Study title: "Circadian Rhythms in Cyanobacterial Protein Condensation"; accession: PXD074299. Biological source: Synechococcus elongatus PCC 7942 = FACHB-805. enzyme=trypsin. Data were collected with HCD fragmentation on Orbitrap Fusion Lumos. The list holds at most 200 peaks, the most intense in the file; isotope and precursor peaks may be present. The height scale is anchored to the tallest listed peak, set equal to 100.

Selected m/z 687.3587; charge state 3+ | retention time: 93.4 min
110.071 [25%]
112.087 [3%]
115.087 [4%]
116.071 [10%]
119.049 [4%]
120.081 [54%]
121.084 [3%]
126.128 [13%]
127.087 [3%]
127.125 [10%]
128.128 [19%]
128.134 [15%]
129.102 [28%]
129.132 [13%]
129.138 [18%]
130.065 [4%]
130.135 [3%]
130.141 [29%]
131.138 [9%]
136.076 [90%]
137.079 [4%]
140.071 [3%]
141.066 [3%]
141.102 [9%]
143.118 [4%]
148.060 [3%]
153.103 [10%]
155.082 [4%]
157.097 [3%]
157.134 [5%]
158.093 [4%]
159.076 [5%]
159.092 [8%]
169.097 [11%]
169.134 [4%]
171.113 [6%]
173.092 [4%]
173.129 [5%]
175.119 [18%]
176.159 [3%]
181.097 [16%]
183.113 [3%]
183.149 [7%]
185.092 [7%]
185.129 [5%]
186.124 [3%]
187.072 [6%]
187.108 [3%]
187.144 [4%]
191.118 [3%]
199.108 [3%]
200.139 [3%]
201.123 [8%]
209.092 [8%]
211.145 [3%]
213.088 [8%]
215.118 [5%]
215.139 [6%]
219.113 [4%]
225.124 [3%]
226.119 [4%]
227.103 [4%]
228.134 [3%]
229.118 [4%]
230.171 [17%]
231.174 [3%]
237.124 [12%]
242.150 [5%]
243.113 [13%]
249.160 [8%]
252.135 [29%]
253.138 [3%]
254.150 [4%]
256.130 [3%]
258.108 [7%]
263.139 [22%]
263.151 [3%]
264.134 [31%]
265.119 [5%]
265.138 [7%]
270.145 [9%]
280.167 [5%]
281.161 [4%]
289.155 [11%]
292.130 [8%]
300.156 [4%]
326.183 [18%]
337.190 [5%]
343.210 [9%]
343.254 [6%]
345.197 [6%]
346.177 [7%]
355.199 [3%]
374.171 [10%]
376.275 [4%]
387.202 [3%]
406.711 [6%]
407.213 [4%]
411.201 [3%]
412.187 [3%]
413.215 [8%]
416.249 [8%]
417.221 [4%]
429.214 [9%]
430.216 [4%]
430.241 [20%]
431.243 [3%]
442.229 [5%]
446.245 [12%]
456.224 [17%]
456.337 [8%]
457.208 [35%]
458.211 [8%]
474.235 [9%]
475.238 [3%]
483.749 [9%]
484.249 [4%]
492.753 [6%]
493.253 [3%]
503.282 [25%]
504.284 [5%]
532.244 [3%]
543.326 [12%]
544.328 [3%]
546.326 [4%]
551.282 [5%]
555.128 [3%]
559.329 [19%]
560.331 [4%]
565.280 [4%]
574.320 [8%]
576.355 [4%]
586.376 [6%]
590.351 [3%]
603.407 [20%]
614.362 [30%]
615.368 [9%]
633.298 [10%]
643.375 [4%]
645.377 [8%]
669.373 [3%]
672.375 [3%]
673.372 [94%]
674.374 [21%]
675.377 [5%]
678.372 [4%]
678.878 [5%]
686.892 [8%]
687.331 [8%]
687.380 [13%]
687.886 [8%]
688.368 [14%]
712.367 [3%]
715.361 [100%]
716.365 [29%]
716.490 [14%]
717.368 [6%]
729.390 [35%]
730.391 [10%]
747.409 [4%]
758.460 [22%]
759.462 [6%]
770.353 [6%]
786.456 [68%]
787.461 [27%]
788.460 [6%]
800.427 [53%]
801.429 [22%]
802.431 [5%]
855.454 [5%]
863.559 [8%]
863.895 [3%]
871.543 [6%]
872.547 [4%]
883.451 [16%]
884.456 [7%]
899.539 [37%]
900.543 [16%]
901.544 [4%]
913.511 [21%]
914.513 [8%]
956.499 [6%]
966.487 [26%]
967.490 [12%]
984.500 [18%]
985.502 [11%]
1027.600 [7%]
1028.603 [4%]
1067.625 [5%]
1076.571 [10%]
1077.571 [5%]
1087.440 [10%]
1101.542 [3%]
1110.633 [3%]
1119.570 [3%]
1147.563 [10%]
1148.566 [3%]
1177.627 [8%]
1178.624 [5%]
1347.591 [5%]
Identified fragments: y1 = 175.12; y3 = 343.21; y4 = 430.24; y5 = 543.33; y6 = 614.36; y7 = 729.39; y8 = 800.43; y9 = 913.51; y10 = 1076.57; y11 = 1177.63; b1 = 416.25; b2 = 503.28; b4 = 715.36; b6 = 883.45; b7 = 984.50; b8 = 1147.56; y1-NH3 = 158.09; y3-NH3 = 326.18; y4-NH3 = 413.22; y7-NH3 = 712.37; b7-H2O = 966.49; a6 = 855.45; a7 = 956.50; a8 = 1119.57; internal PA-CO = 141.10; internal AT-H2O = 155.08; internal SP-CO = 157.10; internal IA-CO = 157.13; internal AN[Deamidated]-CO = 159.08; internal PA = 169.10; internal AT = 173.09; internal LS-CO = 173.13; internal LS-H2O = 183.11; internal SP = 185.09; internal IA = 185.13; internal AN[Deamidated] = 187.07; internal LS = 201.12; internal PD = 213.09; internal TY-CO = 237.12; internal PAT-H2O = 252.14; internal SPA = 256.13; internal AN[Deamidated]A = 258.11; internal TY = 265.12; internal PAT = 270.15; internal IAN[Deamidated] = 300.16; Imm-R-NH3 = 112.09; Imm-Y = 136.08; Imm-W = 159.09; tag ion = 230.17; tag reporter = 126.13; tag reporter = 127.13; tag reporter = 128.13; tag reporter = 128.13; tag reporter = 129.13; tag reporter = 129.14; tag reporter = 130.14; tag reporter = 130.14; tag reporter = 131.14; Imm-Y M+1 = 137.08; tag ion M+1 = 231.17; internal PAT-H2O M+1 = 253.14; y4 M+1 = 431.24; b2 M+1 = 504.28; y5 M+1 = 544.33; y6 M+1 = 615.37; b4 M+1 = 716.37; b4 M+2 = 717.37; y7 M+1 = 730.39; y8 M+1 = 801.43; y8 M+2 = 802.43; b6 M+1 = 884.46; y9 M+1 = 914.51; b7-H2O M+1 = 967.49; b7 M+1 = 985.50; y10 M+1 = 1077.57; b8 M+1 = 1148.57; y11 M+1 = 1178.62
Sequence: [TMT6plex]-WSPDPATYIAN[Deamidated]ALSPAR 99%
Mods: a TMT 6/10/11-plex tag on the N-terminus and deamidation on N11
Formula: C91[13C]4H143N22[15N]O28
Calculated mass: 2059.0577 Da
Explained intensity: 47%